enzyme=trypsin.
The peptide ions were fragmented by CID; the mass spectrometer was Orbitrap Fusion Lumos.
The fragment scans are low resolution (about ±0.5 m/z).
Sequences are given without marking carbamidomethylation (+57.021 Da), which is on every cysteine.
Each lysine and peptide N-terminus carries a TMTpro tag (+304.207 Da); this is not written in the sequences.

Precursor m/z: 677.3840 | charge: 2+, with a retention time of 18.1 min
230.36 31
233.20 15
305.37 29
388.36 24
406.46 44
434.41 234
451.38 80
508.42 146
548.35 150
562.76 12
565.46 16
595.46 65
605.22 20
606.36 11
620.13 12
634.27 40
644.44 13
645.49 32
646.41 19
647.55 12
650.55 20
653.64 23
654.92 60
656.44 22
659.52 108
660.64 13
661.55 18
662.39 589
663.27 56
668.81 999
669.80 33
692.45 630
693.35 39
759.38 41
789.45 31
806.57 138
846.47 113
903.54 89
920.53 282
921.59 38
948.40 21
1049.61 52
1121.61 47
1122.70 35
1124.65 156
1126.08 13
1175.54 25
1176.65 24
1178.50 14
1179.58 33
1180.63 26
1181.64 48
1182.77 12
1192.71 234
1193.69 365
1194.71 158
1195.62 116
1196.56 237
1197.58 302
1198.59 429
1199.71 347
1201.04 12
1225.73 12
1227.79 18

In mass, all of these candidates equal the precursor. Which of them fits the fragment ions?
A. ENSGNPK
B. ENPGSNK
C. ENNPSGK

Option C. The counts of b and y ions that match are 8 for A, 9 for B and 12 for C.

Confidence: very high
Fragment ions: {"y(1)": 451.38, "y(2)": 508.42, "y(3)": 595.46, "y(4)": 692.45, "y(5)": 806.57, "y(6)": 920.53, "b(1)": 434.41, "b(2)": 548.35, "b(3)": 662.39, "b(4)": 759.38, "b(5)": 846.47, "b(6)": 903.54, "y(5)-NH3": 789.45, "b(3)-NH3": 645.49, "a(1)": 406.46, "a(3)": 634.27, "precursor-H2O 2+": 668.81, "b(3) iso1": 663.27, "y(4) iso1": 693.35, "y(6) iso1": 921.59}